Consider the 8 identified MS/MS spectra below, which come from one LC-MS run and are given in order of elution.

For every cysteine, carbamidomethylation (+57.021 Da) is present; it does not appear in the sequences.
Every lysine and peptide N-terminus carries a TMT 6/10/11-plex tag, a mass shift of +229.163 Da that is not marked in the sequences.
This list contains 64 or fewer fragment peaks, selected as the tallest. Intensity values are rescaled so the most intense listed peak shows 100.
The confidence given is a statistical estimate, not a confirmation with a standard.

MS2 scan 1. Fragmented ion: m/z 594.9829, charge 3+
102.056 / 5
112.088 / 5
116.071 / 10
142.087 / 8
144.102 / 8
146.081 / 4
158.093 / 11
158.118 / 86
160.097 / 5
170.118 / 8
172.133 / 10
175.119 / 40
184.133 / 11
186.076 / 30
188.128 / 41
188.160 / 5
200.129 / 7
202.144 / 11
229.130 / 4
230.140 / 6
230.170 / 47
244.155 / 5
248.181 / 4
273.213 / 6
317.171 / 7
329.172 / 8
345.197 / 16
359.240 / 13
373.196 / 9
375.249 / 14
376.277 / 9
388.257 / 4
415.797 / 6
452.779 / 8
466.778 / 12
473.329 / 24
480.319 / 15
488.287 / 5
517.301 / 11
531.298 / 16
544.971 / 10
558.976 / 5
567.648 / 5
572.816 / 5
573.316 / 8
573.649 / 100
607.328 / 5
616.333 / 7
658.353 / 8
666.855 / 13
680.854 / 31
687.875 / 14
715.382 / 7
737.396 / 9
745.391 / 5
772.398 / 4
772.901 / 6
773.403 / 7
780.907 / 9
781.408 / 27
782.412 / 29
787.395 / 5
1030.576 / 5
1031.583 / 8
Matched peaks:
ion	m/z
y1 +R	175.119
y3 +LA	359.240
y4 +E	488.287
b1 +D	345.197
b4(2+) +TKE	466.778
b5(2+) +E	531.298
y1-NH3	158.093
y2-NH3	229.130
y6-CH4SO	658.353
y7-CH4SO	787.395
p-CH4SO(3+)	573.649
Imm-E	102.056
Imm-R-NH3	112.088
tag ion	230.170
Proposed sequence: DTKEEM(ox)SELAR
Estimated probability: 90%
Source protein: Unconventional myosin-XVIIIa (Myo18a, Q9JMH9)

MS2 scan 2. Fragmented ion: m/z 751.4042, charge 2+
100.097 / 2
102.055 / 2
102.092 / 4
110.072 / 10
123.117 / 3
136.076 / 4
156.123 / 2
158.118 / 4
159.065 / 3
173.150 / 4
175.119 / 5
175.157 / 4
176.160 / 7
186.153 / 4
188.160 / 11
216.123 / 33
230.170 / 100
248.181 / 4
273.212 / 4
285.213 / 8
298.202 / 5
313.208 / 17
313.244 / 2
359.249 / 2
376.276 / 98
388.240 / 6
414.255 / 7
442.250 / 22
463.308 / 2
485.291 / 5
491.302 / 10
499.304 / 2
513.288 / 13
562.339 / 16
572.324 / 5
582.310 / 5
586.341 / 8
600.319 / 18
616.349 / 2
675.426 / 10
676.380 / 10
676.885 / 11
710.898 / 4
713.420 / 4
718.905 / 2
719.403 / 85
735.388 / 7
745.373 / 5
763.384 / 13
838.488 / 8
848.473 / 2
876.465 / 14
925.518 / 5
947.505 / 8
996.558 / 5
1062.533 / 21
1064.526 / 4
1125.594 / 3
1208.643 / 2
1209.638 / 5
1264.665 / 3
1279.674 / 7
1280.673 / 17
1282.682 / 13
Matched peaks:
ion	m/z
y1 +K	376.276
y2 +D	491.302
y3 +A	562.339
y4 +L	675.426
y5 +Y	838.488
y6 +S	925.518
y7 +A	996.558
y8 +E	1125.594
y1-NH3	359.249
b2-CH4SO	442.250
b3-CH4SO	513.288
b4-CH4SO	600.319
b5-CH4SO	763.384
b6-CH4SO	876.465
b7-CH4SO	947.505
b8-CH4SO	1062.533
p-CH4SO(2+)	719.403
Imm-E	102.055
Imm-Y	136.076
tag ion	230.170
Proposed sequence: M(ox)EASYLADK
Estimated probability: 99%
Source protein: GRIP and coiled-coil domain-containing protein 1 (Gcc1, Q9D4H2)

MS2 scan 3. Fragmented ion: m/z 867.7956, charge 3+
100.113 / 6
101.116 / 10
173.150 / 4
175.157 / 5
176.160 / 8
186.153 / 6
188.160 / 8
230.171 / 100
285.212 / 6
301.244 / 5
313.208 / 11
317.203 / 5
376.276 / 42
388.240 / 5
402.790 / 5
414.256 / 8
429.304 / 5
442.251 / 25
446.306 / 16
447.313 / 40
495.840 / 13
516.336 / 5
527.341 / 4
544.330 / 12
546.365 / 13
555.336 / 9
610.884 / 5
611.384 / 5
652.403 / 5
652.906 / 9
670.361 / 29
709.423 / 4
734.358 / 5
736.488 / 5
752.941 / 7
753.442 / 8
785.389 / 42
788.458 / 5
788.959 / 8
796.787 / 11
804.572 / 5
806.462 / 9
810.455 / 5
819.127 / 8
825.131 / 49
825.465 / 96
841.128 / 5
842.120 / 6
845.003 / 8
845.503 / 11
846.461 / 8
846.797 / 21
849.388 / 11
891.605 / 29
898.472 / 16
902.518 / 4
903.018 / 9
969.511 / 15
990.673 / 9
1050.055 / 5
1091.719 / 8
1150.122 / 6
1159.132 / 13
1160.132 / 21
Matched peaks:
ion	m/z
y1 +K	376.276
y2 +A	447.313
y3 +K	804.572
y3(2+)	402.790
y4 +S	891.605
y4(2+)	446.306
y5 +V	990.673
y5(2+)	495.840
y6 +T	1091.719
y6(2+)	546.365
y7(2+) +E	610.884
b4	734.358
b5 +D	849.388
y2-H2O	429.304
b2-CH4SO	442.251
b3-CH4SO	555.336
b4-CH4SO	670.361
b5-CH4SO	785.389
b6-CH4SO	898.472
b7-CH4SO	969.511
p-CH4SO(3+)	846.461
int. SKA	516.336
tag ion	230.171
y7(2+)+i	611.384
p-CH4SO(3+)+i	846.797
Proposed sequence: M(ox)EIDDLASNM(ox)ETVSKAK
Estimated probability: 99%
Source protein: Myosin-4 (Myh4, Q5SX39)

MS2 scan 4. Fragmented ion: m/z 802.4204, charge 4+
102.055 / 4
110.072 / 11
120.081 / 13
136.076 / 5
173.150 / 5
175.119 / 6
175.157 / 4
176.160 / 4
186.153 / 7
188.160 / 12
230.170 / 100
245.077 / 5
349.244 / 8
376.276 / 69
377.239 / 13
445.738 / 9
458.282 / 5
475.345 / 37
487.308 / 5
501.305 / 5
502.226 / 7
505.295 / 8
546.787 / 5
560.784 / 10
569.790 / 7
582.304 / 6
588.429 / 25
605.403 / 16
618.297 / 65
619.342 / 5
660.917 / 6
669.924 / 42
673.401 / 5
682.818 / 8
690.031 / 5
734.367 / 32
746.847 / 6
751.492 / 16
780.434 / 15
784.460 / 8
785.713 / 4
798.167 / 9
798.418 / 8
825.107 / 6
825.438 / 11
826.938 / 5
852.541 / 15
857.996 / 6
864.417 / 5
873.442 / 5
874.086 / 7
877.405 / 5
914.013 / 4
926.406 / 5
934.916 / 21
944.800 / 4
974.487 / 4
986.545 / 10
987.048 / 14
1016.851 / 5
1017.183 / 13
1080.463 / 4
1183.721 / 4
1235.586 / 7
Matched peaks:
ion	m/z
y1 +K	376.276
y2 +V	475.345
y3 +L	588.429
y4 +Y	751.492
y5 +T	852.541
y6(2+) +K	605.403
y7(2+) +E	669.924
y9(2+) +ND	784.460
y10(2+) +F	857.996
y12(2+) +EQ	986.545
y16(3+)	825.107
b1 +F	377.239
b2 +Q	505.295
b3 +N	619.342
b4 +D	734.367
b5(2+) +R	445.738
b7(2+) +TE	560.784
b8 +D	1235.586
b8(2+)	618.297
b9(2+) +E	682.818
b10(2+) +Q	746.847
b12(2+) +FN	877.405
b13(2+) +D	934.916
b15(3+) +EK	785.713
y7-H2O(2+)	660.917
b5-NH3	873.442
b6-NH3	974.487
b13-NH3(2+)	926.406
a1	349.244
p-NH3(4+)	798.167
int. ED	245.077
int. EK	487.308
int. DRTE	502.226
Imm-E	102.055
Imm-F	120.081
Imm-Y	136.076
tag ion	230.170
p-NH3(4+)+i	798.418
y16(3+)+i	825.438
y12(2+)+i	987.048
Proposed sequence: FQNDRTEDEQFNDEKTYLVK
Estimated probability: 99%
Source protein: Calcium-binding protein 39 (Cab39, Q06138)

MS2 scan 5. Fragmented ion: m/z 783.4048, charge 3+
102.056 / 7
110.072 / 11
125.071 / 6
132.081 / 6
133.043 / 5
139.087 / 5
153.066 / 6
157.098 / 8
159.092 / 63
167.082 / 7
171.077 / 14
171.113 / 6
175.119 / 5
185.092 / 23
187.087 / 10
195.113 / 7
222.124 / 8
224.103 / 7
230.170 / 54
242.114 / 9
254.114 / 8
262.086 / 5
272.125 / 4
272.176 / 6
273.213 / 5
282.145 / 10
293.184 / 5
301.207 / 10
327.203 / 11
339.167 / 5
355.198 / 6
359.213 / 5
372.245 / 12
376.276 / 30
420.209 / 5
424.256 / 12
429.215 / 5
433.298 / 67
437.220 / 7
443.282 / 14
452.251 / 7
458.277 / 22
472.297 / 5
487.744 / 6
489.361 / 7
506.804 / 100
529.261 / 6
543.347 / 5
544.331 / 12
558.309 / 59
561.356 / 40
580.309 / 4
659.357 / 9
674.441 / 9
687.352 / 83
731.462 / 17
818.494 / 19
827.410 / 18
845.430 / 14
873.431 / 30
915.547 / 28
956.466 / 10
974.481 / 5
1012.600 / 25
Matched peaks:
ion	m/z
y1 +K	376.276
y2 +G	433.298
y3 +Q	561.356
y4 +L	674.441
y5 +G	731.462
y6 +S	818.494
y7 +P	915.547
y7(2+)	458.277
y8 +P	1012.600
y8(2+)	506.804
b1 +A	301.207
b2 +A	372.245
b3 +A	443.282
b4 +D	558.309
b5 +E	687.352
b6 +W	873.431
b7 +T	974.481
y3-H2O	543.347
y3-NH3	544.331
b7-H2O	956.466
a1	273.213
a5	659.357
int. PS-CO	157.098
int. PS-H2O	167.082
int. GL	171.113
int. PS	185.092
int. PP	195.113
int. PSG-H2O	224.103
int. PSG	242.114
int. TC	262.086
int. PPS	282.145
int. PPSG	339.167
int. PSGL	355.198
int. PPSGL	452.251
int. PPSGLQ	580.309
Imm-E	102.056
Imm-C(cam)	133.043
Imm-W	159.092
tag ion	230.170
Proposed sequence: AAADEWTTCTPPSGLQGK
Estimated probability: 99%
Source protein: Titin (Ttn, A2ASS6)

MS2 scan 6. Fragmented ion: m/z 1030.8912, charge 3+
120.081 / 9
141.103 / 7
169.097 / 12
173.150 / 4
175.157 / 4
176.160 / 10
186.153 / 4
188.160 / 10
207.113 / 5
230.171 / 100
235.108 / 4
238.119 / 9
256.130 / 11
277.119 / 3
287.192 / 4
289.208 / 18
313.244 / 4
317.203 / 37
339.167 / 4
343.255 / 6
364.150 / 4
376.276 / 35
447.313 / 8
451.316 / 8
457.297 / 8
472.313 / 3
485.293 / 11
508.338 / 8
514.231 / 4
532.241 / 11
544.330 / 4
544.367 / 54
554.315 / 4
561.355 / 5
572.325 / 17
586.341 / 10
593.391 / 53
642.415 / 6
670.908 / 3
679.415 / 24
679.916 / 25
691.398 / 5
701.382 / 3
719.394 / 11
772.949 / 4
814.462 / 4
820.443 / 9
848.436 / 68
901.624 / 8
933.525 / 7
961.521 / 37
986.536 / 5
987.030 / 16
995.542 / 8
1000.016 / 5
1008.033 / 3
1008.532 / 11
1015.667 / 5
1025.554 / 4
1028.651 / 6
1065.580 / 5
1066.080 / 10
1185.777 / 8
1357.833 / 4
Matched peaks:
ion	m/z
y1 +K	376.276
y2 +A	447.313
y3 +P	544.367
y4 +K	901.624
y4(2+)	451.316
y5 +N	1015.667
y5(2+)	508.338
y7 +GL	1185.777
y7(2+)	593.391
y9 +GD	1357.833
y9(2+)	679.415
y17(2+)	1065.580
b1 +S	317.203
b3 +PA	485.293
b4 +S	572.325
b5 +F	719.394
b6 +E	848.436
b7 +I	961.521
y9-NH3(2+)	670.908
y16-NH3(2+)	1008.532
b4-H2O	554.315
b5-H2O	701.382
a1	289.208
a3	457.297
a4	544.330
a5	691.398
a6	820.443
a7	933.525
int. PA-CO	141.103
int. PA	169.097
int. SF-CO	207.113
int. SF	235.108
int. PAS-H2O	238.119
int. PAS	256.130
int. FE	277.119
int. SFE	364.150
int. PASFE	532.241
int. GLNK	642.415
Imm-F	120.081
tag ion	230.171
y9(2+)+i	679.916
y17(2+)+i	1066.080
Proposed sequence: SPASFEIPASTTEADGDGLNKPAK
Estimated probability: 99%
Source protein: Transforming acidic coiled-coil-containing protein 2 (Tacc2, Q9JJG0)

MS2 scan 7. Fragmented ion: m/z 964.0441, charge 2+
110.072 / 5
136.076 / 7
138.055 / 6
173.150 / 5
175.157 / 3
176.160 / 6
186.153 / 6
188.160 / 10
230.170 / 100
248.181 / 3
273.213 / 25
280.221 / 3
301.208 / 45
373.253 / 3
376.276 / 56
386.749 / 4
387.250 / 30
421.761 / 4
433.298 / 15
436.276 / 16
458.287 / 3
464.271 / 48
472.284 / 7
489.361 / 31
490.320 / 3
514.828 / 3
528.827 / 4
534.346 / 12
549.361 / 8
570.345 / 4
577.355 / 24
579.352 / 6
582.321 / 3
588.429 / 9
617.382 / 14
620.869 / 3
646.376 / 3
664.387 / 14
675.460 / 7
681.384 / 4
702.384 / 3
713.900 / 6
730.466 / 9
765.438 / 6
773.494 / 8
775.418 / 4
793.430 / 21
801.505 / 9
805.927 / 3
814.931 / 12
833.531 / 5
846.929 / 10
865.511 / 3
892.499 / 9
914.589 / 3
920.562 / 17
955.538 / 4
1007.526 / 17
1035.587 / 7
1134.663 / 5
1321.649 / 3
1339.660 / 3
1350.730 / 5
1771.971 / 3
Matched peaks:
ion	m/z
y1 +K	376.276
y2 +L	489.361
y3 +V	588.429
y4 +S	675.460
y6 +GT	833.531
y7 +S	920.562
y8 +D	1035.587
y9 +V	1134.663
y11 +SE	1350.730
b1 +A	301.208
b2 +Y	464.271
b3 +L	577.355
b4 +S	664.387
b5 +E	793.430
b6 +V	892.499
b7 +D	1007.526
b11	1339.660
b4-H2O	646.376
b5-H2O	775.418
b11-H2O	1321.649
a1	273.213
a2	436.276
a3	549.361
a5	765.438
p-NH3(2+)	955.538
Imm-Y	136.076
tag ion	230.170
Proposed sequence: AYLSEVDSGTSVLK
Estimated probability: 99%
Source protein: RIKEN cDNA 9330159F19 gene (9330159F19Rik, D3Z623)

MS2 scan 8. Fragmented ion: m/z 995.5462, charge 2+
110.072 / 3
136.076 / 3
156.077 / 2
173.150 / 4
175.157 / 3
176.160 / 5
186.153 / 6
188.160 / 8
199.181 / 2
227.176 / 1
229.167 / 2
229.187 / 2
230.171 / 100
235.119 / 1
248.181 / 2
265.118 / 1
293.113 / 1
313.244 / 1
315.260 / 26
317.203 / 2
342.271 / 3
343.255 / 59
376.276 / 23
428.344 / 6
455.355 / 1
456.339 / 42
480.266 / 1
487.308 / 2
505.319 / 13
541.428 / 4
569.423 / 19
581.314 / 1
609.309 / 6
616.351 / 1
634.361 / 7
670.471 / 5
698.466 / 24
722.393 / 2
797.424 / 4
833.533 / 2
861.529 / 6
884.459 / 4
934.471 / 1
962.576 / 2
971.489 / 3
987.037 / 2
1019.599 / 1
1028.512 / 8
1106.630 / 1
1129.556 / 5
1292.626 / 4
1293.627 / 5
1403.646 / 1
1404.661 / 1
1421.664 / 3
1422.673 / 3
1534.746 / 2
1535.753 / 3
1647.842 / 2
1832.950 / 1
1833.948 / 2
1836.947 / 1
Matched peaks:
ion	m/z
y1 +K	376.276
y2 +E	505.319
y3 +E	634.361
y4 +Y	797.424
y5 +S	884.459
y6 +S	971.489
y7 +G	1028.512
y8 +T	1129.556
y9 +Y	1292.626
y10 +E	1421.664
y11 +L	1534.746
y12 +L	1647.842
b1 +L	343.255
b2 +L	456.339
b3 +L	569.423
b4 +E	698.466
b5 +Y	861.529
b6 +T	962.576
b7 +G	1019.599
b8 +S	1106.630
y2-H2O	487.308
y3-H2O	616.351
y10-H2O	1403.646
a1	315.260
a2	428.344
a3	541.428
a4	670.471
a5	833.533
p-NH3(2+)	987.037
int. LL-CO	199.181
int. LL	227.176
int. YT	265.118
int. EY	293.113
Imm-Y	136.076
tag ion	230.171
y9+i	1293.627
y10-H2O+i	1404.661
y10+i	1422.673
y11+i	1535.753
Proposed sequence: LLLEYTGSSYEEK
Estimated probability: 99%
Source protein: Glutathione S-transferase Mu 4 (Gstm4, Q8R5I6)

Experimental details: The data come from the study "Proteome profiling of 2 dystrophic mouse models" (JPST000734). This sample is of Mus musculus origin. Experimental condition: strain: C57BL/6 background; material: tibialis anterior muscle; health: mixed: healthy and Duchenne muscular dystrophy models; time: 16 weeks of age; multiplexed genotypes: wild type, mdx, mdx52 (3 mice each); fraction: IEF fraction 39. Digestion: trypsin. How were the spectra acquired? On Q Exactive, using HCD.